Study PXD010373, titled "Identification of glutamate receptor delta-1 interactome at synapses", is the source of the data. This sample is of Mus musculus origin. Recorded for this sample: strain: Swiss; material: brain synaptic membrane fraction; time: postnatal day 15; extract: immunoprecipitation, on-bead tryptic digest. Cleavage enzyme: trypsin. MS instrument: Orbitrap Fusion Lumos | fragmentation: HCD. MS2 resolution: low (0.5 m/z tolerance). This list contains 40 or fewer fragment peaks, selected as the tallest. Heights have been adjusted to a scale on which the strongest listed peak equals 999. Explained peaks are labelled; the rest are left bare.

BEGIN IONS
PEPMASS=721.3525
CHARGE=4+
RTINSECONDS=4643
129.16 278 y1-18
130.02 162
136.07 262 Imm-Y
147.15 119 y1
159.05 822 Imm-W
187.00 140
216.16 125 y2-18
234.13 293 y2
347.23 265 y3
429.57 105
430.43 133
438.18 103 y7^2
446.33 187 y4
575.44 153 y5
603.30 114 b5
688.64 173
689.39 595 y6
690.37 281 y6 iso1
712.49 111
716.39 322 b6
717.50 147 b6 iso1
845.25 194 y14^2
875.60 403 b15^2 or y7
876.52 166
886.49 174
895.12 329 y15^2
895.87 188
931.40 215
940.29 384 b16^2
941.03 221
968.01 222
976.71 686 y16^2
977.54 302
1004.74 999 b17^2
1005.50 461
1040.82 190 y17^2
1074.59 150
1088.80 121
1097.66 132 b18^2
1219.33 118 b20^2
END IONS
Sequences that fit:
1. LKDMDLSQYVIRGDDEEWNEVLSK (confidence 99%)
Monoisotopic mass: 2881.3804 Da; Precursor mass error: +0.2 ppm; Bond coverage: 14 of 23; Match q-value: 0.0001; From protein: RNA cytidine acetyltransferase (Nat10, Q8K224); Protein positions: 955-978; Neutral mass: 2881.381 Da